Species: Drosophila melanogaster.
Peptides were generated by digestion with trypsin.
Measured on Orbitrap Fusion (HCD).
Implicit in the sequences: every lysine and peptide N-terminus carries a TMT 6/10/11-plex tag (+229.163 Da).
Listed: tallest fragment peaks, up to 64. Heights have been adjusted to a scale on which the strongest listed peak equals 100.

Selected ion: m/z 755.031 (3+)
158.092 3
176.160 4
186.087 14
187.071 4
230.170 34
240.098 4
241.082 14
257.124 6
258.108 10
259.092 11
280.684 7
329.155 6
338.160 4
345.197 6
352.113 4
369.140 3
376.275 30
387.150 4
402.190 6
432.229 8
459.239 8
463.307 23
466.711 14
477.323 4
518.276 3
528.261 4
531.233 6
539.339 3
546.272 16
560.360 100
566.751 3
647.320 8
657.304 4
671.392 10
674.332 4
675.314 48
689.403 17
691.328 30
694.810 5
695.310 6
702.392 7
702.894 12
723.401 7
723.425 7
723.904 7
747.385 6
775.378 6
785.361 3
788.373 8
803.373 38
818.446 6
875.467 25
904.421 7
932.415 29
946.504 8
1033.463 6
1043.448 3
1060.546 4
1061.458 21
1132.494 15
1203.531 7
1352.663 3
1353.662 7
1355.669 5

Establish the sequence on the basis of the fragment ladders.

For the precursor at m/z 755.031 in charge state 3+, the neutral mass is 2262.071 Da.

y series, C-terminal residue first, counted from water plus a proton (19.018):
y1 376.275: +357.257 = K(+229.16)
y2 463.307: +87.032 = S
y3 560.360: +97.053 = P
y4 689.403: +129.043 = E
y5 818.446: +129.043 = E
y6 875.467: +57.021 = G
y7 946.504: +71.037 = A
y8 1060.546: +114.042 = N
Step from the final y ion to the whole peptide (MH+): 1202.53 = an unread stretch

b-ion ladder, read starting at the N-terminus, from a single proton (1.007):
b1 345.197: +344.190 = D with the terminal +229.16
b2 459.239: +114.042 = N
b3 546.272: +87.033 = S
b4 675.314: +129.042 = E
b5 803.373: +128.059 = Q
b6 932.415: +129.042 = E
b7 1061.458: +129.043 = E
b8 1132.494: +71.036 = A
b9 1203.531: +71.037 = A

Peptide match DNSEQEEAANAGEEPSK; calc. mass 2262.065 Da.

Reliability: 0.99
Ions assigned:
376.28	y1
463.31	y2
560.36	y3
280.68	y3²⁺
689.40	y4
818.45	y5
875.47	y6
946.50	y7
1060.55	y8
345.20	b1
459.24	b2
546.27	b3
675.31	b4
803.37	b5
932.42	b6
1061.46	b7
1132.49	b8
1203.53	b9
671.39	y4-H2O
528.26	b3-H2O
657.30	b4-H2O
785.36	b5-H2O
1043.45	b7-H2O
518.28	a3
647.32	a4
775.38	a5
904.42	a6
1033.46	a7
158.09	internal AN-CO
186.09	internal AN
187.07	internal GE
240.10	internal EQ-H2O
241.08	internal EE-H2O
257.12	internal AAN
258.11	internal EQ
259.09	internal EE
369.14	internal EQE-H2O
387.15	internal EQE
230.17	tag ion